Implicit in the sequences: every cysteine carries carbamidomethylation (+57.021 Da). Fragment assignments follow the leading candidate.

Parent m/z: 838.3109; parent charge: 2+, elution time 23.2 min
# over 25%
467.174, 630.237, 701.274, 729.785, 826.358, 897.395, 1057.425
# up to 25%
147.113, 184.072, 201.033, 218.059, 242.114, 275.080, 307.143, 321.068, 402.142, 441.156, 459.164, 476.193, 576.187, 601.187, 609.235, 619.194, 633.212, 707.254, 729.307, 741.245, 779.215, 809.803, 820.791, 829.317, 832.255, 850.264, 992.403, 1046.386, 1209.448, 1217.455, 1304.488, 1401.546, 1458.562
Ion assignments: y1 +K at 147.113; y2 +C at 307.143; y3 +C at 467.174; y4 +Y at 630.237; y5 +V at 729.307; y6 +P at 826.358; y7 +A at 897.395; y8 +C at 1057.425; y9 +C at 1217.455; y9^2 at 609.235; y10 +S at 1304.488; y11 +P at 1401.546; y11^2 at 701.274; y12 +G at 1458.562; y12^2 at 729.785; y13^2 +C at 809.803; b2 +GC at 218.059; b3 +G at 275.080; b5 +PS at 459.164; b6 +C at 619.194; b8 +CA at 850.264; b10 +PV at 1046.386; b11 +Y at 1209.448; b5-H2O at 441.156; b6-H2O at 601.187; b8-H2O at 832.255; internal-GPS at 242.114; internal-CC at 321.068; internal-CGPS at 402.142; internal-PSCCA at 576.187
Proposed sequence: GCGPSCCAPVYCCK (very high, 99%)
Precursor mass error: -0.5 ppm; Share of listed intensity explained: 92%; Order not shown by the fragments: none

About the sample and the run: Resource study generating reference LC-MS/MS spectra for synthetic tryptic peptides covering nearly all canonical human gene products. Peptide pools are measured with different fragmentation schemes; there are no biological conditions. Recorded for this sample: run type: standard. Peptide fragmentation: HCD. Origin: chemical peptide synthesis.